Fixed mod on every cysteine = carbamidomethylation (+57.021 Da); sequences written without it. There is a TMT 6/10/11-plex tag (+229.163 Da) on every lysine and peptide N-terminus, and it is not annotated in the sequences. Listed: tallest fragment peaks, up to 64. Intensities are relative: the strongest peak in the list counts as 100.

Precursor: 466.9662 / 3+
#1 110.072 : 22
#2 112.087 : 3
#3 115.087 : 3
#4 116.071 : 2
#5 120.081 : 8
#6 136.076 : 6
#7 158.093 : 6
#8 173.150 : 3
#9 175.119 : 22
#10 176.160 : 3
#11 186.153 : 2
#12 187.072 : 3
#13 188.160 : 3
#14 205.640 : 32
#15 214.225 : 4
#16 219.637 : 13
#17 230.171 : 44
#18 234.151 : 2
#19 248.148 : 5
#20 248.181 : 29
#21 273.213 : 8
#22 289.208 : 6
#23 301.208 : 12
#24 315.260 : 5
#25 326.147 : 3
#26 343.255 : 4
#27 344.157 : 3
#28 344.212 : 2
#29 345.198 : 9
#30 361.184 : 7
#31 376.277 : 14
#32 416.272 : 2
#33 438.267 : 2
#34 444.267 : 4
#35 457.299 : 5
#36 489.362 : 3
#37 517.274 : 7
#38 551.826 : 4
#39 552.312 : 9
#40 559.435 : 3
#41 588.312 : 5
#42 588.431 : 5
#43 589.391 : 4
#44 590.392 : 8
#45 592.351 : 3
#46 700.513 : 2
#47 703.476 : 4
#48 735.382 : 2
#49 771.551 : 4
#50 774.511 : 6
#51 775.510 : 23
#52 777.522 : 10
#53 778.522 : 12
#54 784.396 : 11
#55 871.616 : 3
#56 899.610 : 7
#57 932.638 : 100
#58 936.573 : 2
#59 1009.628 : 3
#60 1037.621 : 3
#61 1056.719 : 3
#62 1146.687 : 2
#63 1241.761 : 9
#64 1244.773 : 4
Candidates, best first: {"KLAQLPDR": "90%"}
Chemical formula: C57[13C]8H113N15[15N]2O16 | Calculated monoisotopic mass: 1397.8760 Da | Mass error: +0.5 ppm | Share of listed intensity explained: 17% | Backbone bonds with an ion: 4 of 7 | Protein: Vesicle-trafficking protein SEC22a (SEC22A, Q96IW7) | Order taken from the database: K1-L2, L5-D7
Fragment annotation:
#1 110.072 : 22 <unassigned>
#2 112.087 : 3 <imm(R-17)>
#3 115.087 : 3 <unassigned>
#4 116.071 : 2 <unassigned>
#5 120.081 : 8 <unassigned>
#6 136.076 : 6 <unassigned>
#7 158.093 : 6 <y1-17>
#8 173.150 : 3 <unassigned>
#9 175.119 : 22 <y1>
#10 176.160 : 3 <unassigned>
#11 186.153 : 2 <unassigned>
#12 187.072 : 3 <unassigned>
#13 188.160 : 3 <unassigned>
#14 205.640 : 32 <unassigned>
#15 214.225 : 4 <unassigned>
#16 219.637 : 13 <unassigned>
#17 230.171 : 44 <cleaved tag>
#18 234.151 : 2 <unassigned>
#19 248.148 : 5 <unassigned>
#20 248.181 : 29 <unassigned>
#21 273.213 : 8 <unassigned>
#22 289.208 : 6 <unassigned>
#23 301.208 : 12 <unassigned>
#24 315.260 : 5 <unassigned>
#25 326.147 : 3 <unassigned>
#26 343.255 : 4 <unassigned>
#27 344.157 : 3 <unassigned>
#28 344.212 : 2 <unassigned>
#29 345.198 : 9 <unassigned>
#30 361.184 : 7 <unassigned>
#31 376.277 : 14 <unassigned>
#32 416.272 : 2 <unassigned>
#33 438.267 : 2 <unassigned>
#34 444.267 : 4 <unassigned>
#35 457.299 : 5 <unassigned>
#36 489.362 : 3 <unassigned>
#37 517.274 : 7 <unassigned>
#38 551.826 : 4 <unassigned>
#39 552.312 : 9 <unassigned>
#40 559.435 : 3 <a1>
#41 588.312 : 5 <unassigned>
#42 588.431 : 5 <unassigned>
#43 589.391 : 4 <unassigned>
#44 590.392 : 8 <unassigned>
#45 592.351 : 3 <unassigned>
#46 700.513 : 2 <b2>
#47 703.476 : 4 <unassigned>
#48 735.382 : 2 <unassigned>
#49 771.551 : 4 <b3>
#50 774.511 : 6 <unassigned>
#51 775.510 : 23 <unassigned>
#52 777.522 : 10 <unassigned>
#53 778.522 : 12 <unassigned>
#54 784.396 : 11 <unassigned>
#55 871.616 : 3 <a4>
#56 899.610 : 7 <b4>
#57 932.638 : 100 <unassigned>
#58 936.573 : 2 <unassigned>
#59 1009.628 : 3 <unassigned>
#60 1037.621 : 3 <unassigned>
#61 1056.719 : 3 <unassigned>
#62 1146.687 : 2 <unassigned>
#63 1241.761 : 9 <unassigned>
#64 1244.773 : 4 <unassigned>

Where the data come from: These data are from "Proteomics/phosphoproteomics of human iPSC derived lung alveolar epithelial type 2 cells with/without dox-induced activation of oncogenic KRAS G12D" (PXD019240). Sample source (organism): Homo sapiens. Experimental condition: strain: iPSC line with NKX2-1 GFP and SFTPC tdTomato reporters; material: iPSC-derived alveolar epithelial type 2 cells; genotype: doxycycline-inducible KRAS G12D in AAVS1; extract: whole proteome; tmt mix: doxycycline vs vehicle. Proteins were proteolysed with trypsin. Instrument = Q Exactive HF-X. Where isotope peaks gave a fragment's charge, it was converted to its singly charged m/z.